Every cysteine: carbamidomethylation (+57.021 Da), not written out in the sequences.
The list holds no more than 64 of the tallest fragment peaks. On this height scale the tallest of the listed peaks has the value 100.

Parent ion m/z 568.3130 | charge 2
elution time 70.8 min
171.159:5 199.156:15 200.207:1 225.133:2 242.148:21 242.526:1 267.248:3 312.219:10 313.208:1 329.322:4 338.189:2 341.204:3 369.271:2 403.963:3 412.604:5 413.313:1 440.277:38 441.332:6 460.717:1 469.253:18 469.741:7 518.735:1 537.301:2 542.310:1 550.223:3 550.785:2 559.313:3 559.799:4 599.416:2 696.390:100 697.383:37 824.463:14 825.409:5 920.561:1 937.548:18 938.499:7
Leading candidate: VVLQPGGFYR, 90%
Mods: none
Elemental formula: C54H82N14O13
Error: -6.3 ppm
Matched intensity: 22%
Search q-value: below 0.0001
Source protein: Cysteinyl-tRNA ligase anticodon binding domain-containing protein (AB1Y20_005677, A0AB34J786)
Taxon: Prymnesium parvum
Neutral mass: 1134.611 Da
Order not fixed by the main ion series: P5-F8, Y9-R10
Marked peaks:
171.159:5 [?] 199.156:15 [?] 200.207:1 [?] 225.133:2 [?] 242.148:21 [?] 242.526:1 [?] 267.248:3 [?] 312.219:10 [b3] 313.208:1 [?] 329.322:4 [?] 338.189:2 [y2] 341.204:3 [?] 369.271:2 [?] 403.963:3 [?] 412.604:5 [?] 413.313:1 [?] 440.277:38 [b4] 441.332:6 [?] 460.717:1 [y8-17^2] 469.253:18 [y8^2] 469.741:7 [?] 518.735:1 [?] 537.301:2 [?] 542.310:1 [?] 550.223:3 [?] 550.785:2 [?] 559.313:3 [precursor-18^2] 559.799:4 [precursor-17^2] 599.416:2 [?] 696.390:100 [?] 697.383:37 [?] 824.463:14 [?] 825.409:5 [?] 920.561:1 [?] 937.548:18 [?] 938.499:7 [?]

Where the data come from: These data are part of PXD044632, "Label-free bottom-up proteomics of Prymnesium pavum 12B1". This one is from Prymnesium parvum. Conditions of this sample: strain: 12B1; material: lyophilized cell pellet; extract: tryptic peptides (urea/SDS lysate). Digestion was done with trypsin. Instrument: Orbitrap Fusion, CID.